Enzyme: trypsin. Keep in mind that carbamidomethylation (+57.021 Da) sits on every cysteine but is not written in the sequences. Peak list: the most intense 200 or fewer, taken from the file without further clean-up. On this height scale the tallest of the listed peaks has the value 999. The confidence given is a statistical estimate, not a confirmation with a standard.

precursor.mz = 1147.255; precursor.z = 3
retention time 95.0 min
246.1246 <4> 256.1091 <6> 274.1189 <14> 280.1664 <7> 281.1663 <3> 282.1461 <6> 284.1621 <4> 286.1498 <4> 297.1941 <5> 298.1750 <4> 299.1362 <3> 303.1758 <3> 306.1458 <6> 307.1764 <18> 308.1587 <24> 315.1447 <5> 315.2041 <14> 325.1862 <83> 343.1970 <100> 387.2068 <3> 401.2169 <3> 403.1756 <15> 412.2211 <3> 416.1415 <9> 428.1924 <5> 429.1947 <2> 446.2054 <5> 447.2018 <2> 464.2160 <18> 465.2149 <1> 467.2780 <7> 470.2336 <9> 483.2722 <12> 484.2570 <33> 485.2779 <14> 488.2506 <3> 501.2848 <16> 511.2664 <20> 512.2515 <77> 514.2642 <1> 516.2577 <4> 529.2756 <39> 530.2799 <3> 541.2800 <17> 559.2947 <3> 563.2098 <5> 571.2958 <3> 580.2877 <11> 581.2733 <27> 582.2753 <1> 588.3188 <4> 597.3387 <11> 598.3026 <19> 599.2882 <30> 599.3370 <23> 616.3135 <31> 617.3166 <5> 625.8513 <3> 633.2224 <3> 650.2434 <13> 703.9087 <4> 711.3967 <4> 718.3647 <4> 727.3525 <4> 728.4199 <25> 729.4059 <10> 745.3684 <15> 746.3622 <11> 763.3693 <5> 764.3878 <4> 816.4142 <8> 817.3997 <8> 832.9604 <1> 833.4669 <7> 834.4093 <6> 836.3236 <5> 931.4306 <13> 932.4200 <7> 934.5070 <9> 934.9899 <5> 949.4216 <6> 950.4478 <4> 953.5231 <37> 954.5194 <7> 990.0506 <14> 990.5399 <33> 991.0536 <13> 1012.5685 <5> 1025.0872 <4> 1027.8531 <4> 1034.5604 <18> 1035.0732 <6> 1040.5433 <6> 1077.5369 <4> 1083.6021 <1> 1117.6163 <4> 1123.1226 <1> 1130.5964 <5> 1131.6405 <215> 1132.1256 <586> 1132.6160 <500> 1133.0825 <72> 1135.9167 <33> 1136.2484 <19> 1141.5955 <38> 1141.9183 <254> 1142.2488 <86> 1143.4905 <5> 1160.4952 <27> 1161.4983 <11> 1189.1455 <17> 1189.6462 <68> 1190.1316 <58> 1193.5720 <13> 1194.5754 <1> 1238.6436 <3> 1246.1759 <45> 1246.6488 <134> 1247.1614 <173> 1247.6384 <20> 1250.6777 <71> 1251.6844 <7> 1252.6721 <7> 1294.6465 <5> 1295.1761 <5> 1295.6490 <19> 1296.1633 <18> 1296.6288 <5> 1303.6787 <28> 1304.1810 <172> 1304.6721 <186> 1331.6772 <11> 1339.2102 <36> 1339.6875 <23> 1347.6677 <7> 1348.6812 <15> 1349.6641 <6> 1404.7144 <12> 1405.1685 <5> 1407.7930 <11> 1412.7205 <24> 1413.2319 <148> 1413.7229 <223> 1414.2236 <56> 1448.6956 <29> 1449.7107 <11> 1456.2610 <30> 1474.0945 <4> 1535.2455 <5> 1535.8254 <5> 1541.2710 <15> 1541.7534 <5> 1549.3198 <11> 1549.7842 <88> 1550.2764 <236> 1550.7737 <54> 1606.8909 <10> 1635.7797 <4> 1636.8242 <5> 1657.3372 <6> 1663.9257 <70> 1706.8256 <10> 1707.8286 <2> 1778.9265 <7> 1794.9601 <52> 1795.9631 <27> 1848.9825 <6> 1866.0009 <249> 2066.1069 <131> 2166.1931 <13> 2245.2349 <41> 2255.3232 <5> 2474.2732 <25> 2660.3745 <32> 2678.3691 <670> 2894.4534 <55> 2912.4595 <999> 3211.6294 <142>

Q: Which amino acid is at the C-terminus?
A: Arginine, symbol R.

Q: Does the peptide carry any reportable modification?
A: Negative.

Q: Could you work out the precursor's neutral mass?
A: 3438.743 Da, the result of (m/z minus 1.00728) times 3.

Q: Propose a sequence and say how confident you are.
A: QTLWSFADNDPVSIAMGSLRPLSPQPSAAVQR
Estimated confidence: firm, 99%

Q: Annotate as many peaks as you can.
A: int. PLS-H2O = 280.1664 | int. PVS = 284.1621 | y2-NH3 = 286.1498 | int. PLS = 298.1750 | y2 = 303.1758 | int. SFA = 306.1458 | y6-H2O 2+ = 307.1764 | a3 = 315.2041 | b3-H2O = 325.1862 | b3 = 343.1970 | int. TLW = 401.2169 | int. ADND = 416.1415 | int. TLWS = 488.2506 | a4 = 501.2848 | b4-H2O = 511.2664 | b4-NH3 = 512.2515 | b4 = 529.2756 | b4 13C = 530.2799 | a5 = 588.3188 | b5-H2O = 598.3026 | b5-NH3 = 599.2882 | b5 = 616.3135 | b5 13C = 617.3166 | y12 2+ = 625.8513 | y13 2+ = 703.9087 | y7 = 728.4199 | b6-H2O = 745.3684 | b6-NH3 = 746.3622 | b6 = 763.3693 | b7-H2O = 816.4142 | b7-NH3 = 817.3997 | b7 = 834.4093 | b8-H2O = 931.4306 | b8-NH3 = 932.4200 | y9 = 953.5231 | y9 13C = 954.5194 | y19 2+ = 990.0506 | y10 = 1040.5433 | y22-NH3 2+ = 1123.1226 | y22 2+ = 1131.6405 | precursor-NH3 3+ = 1141.5955 | b10-H2O = 1160.4952 | b10-H2O 13C = 1161.4983 | y23 2+ = 1189.1455 | y24 2+ = 1246.1759 | y12 = 1250.6777 | y12 13C = 1251.6844 | y25-H2O 2+ = 1294.6465 | y25-NH3 2+ = 1295.1761 | y25 2+ = 1303.6787 | y26 2+ = 1339.2102 | b25-H2O 2+ = 1347.6677 | y27 2+ = 1412.7205 | b27 2+ = 1448.6956 | y28 2+ = 1456.2610 | y15 = 1606.8909 | y16 = 1663.9257 | y17 = 1794.9601 | y17 13C = 1795.9631 | y18-NH3 = 1848.9825 | y18 = 1866.0009 | y20 = 2066.1069 | y22-NH3 = 2245.2349 | y24-NH3 = 2474.2732 | y26-NH3 = 2660.3745 | y28-NH3 = 2894.4534